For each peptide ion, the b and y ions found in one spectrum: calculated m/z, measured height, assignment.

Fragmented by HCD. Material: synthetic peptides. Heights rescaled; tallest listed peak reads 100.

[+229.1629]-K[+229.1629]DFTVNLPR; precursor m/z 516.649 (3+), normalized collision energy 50
175.119|40 = y1; 193.132|2 = y3++; 272.172|32 = y2; 294.218|6 = b1++; 351.731|100 = b2++
385.256|7 = y3; 425.265|33 = b3++; 475.789|40 = b4++; 499.299|9 = y4; 525.323|5 = b5++
582.345|7 = b6++; 587.428|2 = b1; 598.367|7 = y5; 699.415|6 = y6; 702.455|10 = b2
846.483|20 = y7; 849.523|3 = b3; 950.571|4 = b4; 961.510|7 = y8

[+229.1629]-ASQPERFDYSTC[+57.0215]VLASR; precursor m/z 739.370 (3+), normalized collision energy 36
175.119|41 = y1; 262.151|7 = y2; 301.207|20 = b1; 333.188|9 = y3; 388.239|11 = b2
446.272|11 = y4; 449.751|18 = b6++; 516.298|51 = b3; 523.285|2 = b7++; 545.341|11 = y5
580.799|100 = b8++; 613.351|1 = b4; 662.330|9 = b9++; 705.371|13 = y6; 705.846|9 = b10++
737.859|19 = y12++; 742.393|18 = b5; 756.370|15 = b11++; 806.419|18 = y7; 836.385|49 = b12++
850.907|12 = y14++; 885.920|33 = b13++; 893.451|29 = y8; 914.936|5 = y15++; 942.462|23 = b14++
958.452|17 = y16++; 977.980|10 = b15++; 1021.496|19 = b16++; 1056.514|73 = y9; 1160.590|2 = b8
1171.541|18 = y10; 1318.610|19 = y11; 1323.653|3 = b9

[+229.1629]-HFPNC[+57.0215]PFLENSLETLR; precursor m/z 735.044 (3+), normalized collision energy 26
175.119|4 = y1; 363.200|12 = b4++; 389.251|10 = y3; 443.216|100 = b5++; 491.742|14 = b6++
514.298|23 = b2; 518.293|11 = y4; 565.276|97 = b7++; 621.818|43 = b8++; 631.377|12 = y5
659.854|65 = y11++; 686.339|37 = b9++; 718.409|15 = y6; 725.393|28 = b4; 739.869|25 = y12++
743.361|5 = b10++; 786.877|13 = b11++; 832.452|47 = y7; 845.417|13 = y14++; 885.424|41 = b5
907.940|4 = b13++; 961.495|69 = y8; 1074.579|47 = y9; 1221.647|20 = y10; 1318.700|40 = y11

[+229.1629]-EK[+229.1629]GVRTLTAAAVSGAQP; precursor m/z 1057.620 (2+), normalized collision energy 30
244.129|1 = y2; 359.213|1 = b1; 459.220|1 = y5; 743.461|3 = b10++; 778.980|7 = b11++
828.514|13 = b12++; 872.030|7 = b13++; 878.518|3 = y16++; 900.541|11 = b14++; 936.059|30 = b15++
1000.089|100 = b16++; 1414.878|1 = b9; 1556.952|1 = b11; 1656.021|3 = b12; 1871.111|2 = b15

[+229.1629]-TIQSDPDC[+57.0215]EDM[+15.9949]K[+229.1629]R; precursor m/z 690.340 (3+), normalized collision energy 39
175.119|14 = y1; 266.692|6 = y2++; 331.218|22 = b1; 340.210|11 = y3++; 397.723|3 = y4++
444.302|17 = b2; 542.260|17 = y6++; 572.361|15 = b3; 648.300|37 = y8++; 659.393|8 = b4
774.419|100 = b5; 986.499|12 = b7; 1390.599|3 = b10

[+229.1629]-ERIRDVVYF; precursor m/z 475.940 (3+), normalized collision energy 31
166.086|56 = y1; 258.161|3 = b2++; 329.150|33 = y2; 359.213|3 = b1; 392.753|7 = b4++
450.267|61 = b5++; 499.801|56 = b6++; 534.303|4 = y8++; 549.335|100 = b7++; 630.867|48 = b8++

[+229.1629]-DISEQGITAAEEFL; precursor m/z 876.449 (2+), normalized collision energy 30
279.170|78 = y2; 674.356|33 = b4; 802.414|47 = b5; 859.436|100 = b6; 972.520|98 = b7
1073.568|67 = b8; 1144.605|69 = b9; 1344.684|33 = b11

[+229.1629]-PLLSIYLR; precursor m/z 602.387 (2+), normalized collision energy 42
175.119|100 = y1; 288.203|8 = y2; 327.223|3 = b1; 440.307|33 = b2; 451.266|10 = y3
553.391|35 = b3; 564.350|4 = y4; 640.423|75 = b4; 651.382|15 = y5; 753.507|40 = b5
764.466|14 = y6; 877.551|13 = y7; 916.570|20 = b6

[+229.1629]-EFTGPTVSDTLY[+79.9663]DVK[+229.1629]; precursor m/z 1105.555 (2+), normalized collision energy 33
359.213|44 = b1; 376.276|75 = y1; 475.344|100 = y2; 506.281|41 = b2; 590.371|15 = y3
607.329|43 = b3; 664.350|33 = b4; 761.403|2 = b5; 773.884|2 = y11++; 833.401|12 = y4
862.451|17 = b6; 926.453|3 = y14++; 946.485|7 = y5; 961.519|29 = b7; 1047.532|46 = y6
1048.551|21 = b8; 1162.559|8 = y7; 1163.578|42 = b9; 1249.591|26 = y8; 1264.626|5 = b10
1348.660|4 = y9; 1377.710|5 = b11; 1546.760|10 = y11; 1603.782|14 = y12; 1620.740|3 = b12
1704.829|5 = y13; 1735.766|20 = b13; 1834.835|6 = b14; 1851.898|4 = y14